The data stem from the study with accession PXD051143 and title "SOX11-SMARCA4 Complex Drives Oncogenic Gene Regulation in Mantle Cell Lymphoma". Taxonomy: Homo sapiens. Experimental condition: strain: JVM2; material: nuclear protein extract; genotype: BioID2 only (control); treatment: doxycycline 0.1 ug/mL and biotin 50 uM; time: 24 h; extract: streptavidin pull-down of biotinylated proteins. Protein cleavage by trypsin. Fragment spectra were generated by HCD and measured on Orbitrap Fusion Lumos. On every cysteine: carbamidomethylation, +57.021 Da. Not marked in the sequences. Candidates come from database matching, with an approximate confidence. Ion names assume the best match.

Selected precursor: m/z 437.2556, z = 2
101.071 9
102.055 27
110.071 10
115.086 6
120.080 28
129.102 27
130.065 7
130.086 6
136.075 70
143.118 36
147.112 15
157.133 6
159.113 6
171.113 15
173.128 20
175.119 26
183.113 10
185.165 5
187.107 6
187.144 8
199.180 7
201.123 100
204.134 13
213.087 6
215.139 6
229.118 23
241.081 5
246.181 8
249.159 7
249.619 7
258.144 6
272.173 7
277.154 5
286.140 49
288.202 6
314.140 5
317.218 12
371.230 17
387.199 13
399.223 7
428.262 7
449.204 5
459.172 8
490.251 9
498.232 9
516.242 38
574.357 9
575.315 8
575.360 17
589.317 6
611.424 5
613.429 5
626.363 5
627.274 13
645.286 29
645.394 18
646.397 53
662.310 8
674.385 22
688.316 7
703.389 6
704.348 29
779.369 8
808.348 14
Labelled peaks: none made
Leading candidate: not identified
Measured neutral mass: 872.497 Da